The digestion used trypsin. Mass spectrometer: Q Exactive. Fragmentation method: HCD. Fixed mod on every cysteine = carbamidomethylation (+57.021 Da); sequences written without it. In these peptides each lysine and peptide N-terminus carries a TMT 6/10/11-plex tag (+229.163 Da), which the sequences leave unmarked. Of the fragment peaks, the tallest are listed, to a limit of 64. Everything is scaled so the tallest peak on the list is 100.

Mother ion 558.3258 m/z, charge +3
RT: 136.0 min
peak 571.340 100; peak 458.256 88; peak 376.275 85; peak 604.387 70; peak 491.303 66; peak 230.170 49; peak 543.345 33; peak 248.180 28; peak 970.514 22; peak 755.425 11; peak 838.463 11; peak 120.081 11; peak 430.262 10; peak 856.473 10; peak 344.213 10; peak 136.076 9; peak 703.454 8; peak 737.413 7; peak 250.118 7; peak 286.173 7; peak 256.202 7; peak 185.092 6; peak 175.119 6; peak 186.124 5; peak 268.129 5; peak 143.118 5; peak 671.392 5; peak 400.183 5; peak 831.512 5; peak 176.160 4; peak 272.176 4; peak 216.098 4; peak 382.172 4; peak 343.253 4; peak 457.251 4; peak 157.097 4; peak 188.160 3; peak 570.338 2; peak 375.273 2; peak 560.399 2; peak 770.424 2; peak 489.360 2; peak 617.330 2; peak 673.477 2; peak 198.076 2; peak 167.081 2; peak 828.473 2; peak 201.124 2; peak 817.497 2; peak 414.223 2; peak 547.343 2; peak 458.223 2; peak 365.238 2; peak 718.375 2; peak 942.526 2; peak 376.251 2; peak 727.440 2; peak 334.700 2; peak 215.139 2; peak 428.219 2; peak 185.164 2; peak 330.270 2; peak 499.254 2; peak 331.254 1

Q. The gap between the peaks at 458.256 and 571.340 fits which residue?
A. Gap: 113.084 | Match: leucine or isoleucine (L/I) | Residue mass: 113.084

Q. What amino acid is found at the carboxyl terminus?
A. The residue is lysine (K).

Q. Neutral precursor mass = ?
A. Applying (m/z − 1.00728) × 3 yields 1671.956 Da.

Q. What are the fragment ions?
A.
376.275: y1
491.303: y2
604.387: y3
703.454: y4
817.497: y5
344.213: b1
458.256: b2
571.340: b3
755.425: b5
856.473: b6
970.514: b7
737.413: b5-H2O
838.463: b6-H2O
430.262: a2
543.345: a3
828.473: a6
942.526: a7
157.097: internal PS-CO
167.081: internal PS-H2O
185.092: internal PS
216.098: internal TN
400.183: internal PSTN
499.254: internal PSTNV
230.170: intact tag

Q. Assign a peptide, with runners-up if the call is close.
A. NNLPSTNVLDK (99%)

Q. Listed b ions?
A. b1, b2, b3, b5, b6 and b7.

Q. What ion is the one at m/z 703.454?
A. What appears at m/z 703.454 is y4, namely the last 4 residues (VLDK), charge 1+.

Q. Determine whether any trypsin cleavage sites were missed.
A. No site was missed.

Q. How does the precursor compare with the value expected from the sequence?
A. The calculated m/z is 558.3260, so the error is -0.3 ppm.